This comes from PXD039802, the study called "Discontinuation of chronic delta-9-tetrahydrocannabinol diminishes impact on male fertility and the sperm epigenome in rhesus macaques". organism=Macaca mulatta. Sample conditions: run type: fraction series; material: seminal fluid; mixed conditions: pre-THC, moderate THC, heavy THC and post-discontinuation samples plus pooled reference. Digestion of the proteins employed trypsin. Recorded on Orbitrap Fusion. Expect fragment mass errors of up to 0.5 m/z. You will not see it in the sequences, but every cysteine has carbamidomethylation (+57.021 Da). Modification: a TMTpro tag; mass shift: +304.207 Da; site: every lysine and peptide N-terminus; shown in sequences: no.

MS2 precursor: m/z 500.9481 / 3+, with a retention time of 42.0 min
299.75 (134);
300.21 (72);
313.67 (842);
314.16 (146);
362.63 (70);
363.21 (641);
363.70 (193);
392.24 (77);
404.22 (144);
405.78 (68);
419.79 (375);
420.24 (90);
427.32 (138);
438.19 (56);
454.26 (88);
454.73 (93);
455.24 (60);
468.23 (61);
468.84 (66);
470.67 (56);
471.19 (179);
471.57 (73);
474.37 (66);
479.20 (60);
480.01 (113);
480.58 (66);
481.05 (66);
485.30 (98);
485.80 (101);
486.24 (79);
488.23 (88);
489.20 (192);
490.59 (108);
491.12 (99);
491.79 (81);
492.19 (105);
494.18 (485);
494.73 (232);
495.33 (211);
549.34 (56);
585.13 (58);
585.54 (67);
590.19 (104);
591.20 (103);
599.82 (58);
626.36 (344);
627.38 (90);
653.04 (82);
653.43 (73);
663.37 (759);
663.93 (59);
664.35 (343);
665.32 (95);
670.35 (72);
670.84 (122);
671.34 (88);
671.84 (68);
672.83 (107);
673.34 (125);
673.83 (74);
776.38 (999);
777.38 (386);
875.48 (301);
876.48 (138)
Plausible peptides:
1. SPHVLCVTQR (confidence 99%)
PTMs: only the fixed ones
Elemental formula: C58[13C]7H110N18[15N]2O18S
Theoretical neutral mass: 1499.8203 Da
Bond coverage: 8 of 9
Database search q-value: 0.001
Protein match: Zona pellucida binding protein (ZPBP, A0A5F7Z7R6)
Taxon: Macaca mulatta
Neutral mass: 1499.822 Da
Order not shown by the fragments: C6-V7
Identified fragments: 776.38 -> y6, 313.67 -> b3(2+), 663.37 -> y5, 363.21 -> b4(2+), 777.38 -> y6 isotope, 419.79 -> b5(2+), 626.36 -> b3, 875.48 -> y7, 489.20 -> b2, 404.22 -> y3, 876.48 -> y7 isotope, 485.30 -> y4-18, 627.38 -> b3 isotope, 392.24 -> b1, 663.93 -> b9(2+), 599.82 -> b8(2+), 438.19 -> y7(2+), 549.34 -> b7(2+)